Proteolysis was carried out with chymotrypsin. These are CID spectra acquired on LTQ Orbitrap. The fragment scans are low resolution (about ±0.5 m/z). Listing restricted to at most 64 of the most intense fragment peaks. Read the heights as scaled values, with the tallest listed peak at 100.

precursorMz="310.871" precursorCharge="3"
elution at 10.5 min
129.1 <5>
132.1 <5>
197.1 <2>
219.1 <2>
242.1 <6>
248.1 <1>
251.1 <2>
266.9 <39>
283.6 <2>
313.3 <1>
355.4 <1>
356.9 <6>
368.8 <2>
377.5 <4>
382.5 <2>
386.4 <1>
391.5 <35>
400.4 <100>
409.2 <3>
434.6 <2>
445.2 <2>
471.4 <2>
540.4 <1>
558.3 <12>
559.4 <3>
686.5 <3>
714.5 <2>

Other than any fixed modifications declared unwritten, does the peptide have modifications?
No modification to report.

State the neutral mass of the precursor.
Result 929.591 Da; calc: (m/z − 1.00728) × 3.

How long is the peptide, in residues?
Its length is 9 residues.

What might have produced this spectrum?
IKLKSAASL
Confidence in the match: 99%

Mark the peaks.
ion	m/z
y(1)	132.1
b(7)++	356.9
b(8)-H2O++	391.5
b(8)++	400.4
y(8)++	409.2
y(6)-H2O	558.3
y(6)-H2O M+1	559.4

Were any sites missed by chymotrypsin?
1 found, after L3.

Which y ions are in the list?
y1 and y8.

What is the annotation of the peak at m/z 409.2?
m/z 409.2 = y(8)++; the last 8 residues (KLKSAASL), charge 2+.